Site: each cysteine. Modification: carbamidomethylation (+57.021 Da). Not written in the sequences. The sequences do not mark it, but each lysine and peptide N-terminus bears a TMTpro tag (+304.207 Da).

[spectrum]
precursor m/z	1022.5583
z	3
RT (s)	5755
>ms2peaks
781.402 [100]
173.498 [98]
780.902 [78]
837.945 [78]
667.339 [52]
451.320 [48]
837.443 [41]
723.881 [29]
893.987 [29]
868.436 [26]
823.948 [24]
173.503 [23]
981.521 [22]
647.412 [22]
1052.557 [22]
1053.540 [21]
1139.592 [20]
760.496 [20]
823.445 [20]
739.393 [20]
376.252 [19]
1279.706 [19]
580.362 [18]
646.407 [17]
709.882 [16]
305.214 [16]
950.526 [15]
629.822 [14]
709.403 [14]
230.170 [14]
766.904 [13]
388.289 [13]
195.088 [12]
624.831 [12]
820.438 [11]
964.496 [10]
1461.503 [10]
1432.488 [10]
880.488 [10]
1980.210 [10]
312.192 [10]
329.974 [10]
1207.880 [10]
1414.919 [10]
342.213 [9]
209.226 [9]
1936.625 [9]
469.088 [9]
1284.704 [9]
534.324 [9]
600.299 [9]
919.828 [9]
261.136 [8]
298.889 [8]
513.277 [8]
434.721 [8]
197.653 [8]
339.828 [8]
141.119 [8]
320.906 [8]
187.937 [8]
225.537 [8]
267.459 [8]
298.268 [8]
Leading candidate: AYAEELASHGLNIILISQEEEK
Confidence: 99%
PTMs: only the fixed ones | Theoretical neutral mass: 3064.6578 Da | Error: -1.5 ppm | Explained intensity: 57% | Cleavages seen: 16 of 21 | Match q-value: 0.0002 | Observed mass: 3064.653 Da
Peak identities:
781.40  b12++ isotope
780.90  b12++
837.95  b13++ isotope
667.34  b10++
451.32  y1
837.44  b13++
723.88  b11++
893.99  b14++
868.44  b5
981.52  b6
1052.56  b7
1053.54  y6
1139.59  b8
739.39  b4
376.25  b1
1279.71  y8
580.36  y2
305.21  whole tag
950.53  b15++
629.82  b9-H2O++
709.40  y3
195.09  int(HG)
820.44  y4-H2O

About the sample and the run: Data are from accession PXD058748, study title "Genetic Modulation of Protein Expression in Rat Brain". The specimen is from Rattus norvegicus. Sample details: material: whole brain. The peptides result from digestion with trypsin. Peptides were fragmented with HCD and the spectra were recorded on Orbitrap Fusion.